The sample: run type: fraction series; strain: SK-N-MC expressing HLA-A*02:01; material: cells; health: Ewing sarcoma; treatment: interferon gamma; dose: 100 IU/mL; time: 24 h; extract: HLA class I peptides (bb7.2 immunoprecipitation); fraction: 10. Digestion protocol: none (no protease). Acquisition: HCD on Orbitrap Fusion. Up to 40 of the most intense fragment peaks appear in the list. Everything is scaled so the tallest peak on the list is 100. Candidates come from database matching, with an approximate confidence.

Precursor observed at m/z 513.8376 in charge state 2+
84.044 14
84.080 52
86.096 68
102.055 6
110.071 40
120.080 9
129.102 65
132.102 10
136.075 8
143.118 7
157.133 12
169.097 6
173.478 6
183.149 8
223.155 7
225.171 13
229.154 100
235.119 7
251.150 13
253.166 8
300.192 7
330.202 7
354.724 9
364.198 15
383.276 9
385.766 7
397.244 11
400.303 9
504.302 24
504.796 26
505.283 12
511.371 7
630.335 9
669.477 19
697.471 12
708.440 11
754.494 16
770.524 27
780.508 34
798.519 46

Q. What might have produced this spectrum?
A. RLLKSVTPL (confident)

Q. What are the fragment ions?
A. 84.080 [imm. K-NH3]; 86.096 [imm. L/I]; 132.102 [y1]; 229.154 [y2]; 253.166 [b2-NH3]; 330.202 [y3]; 383.276 [b3]; 511.371 [b4]; 669.477 [a6]; 697.471 [b6]; 770.524 [a7]; 780.508 [b7-H2O]; 798.519 [b7]

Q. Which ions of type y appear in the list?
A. y1, y2 and y3.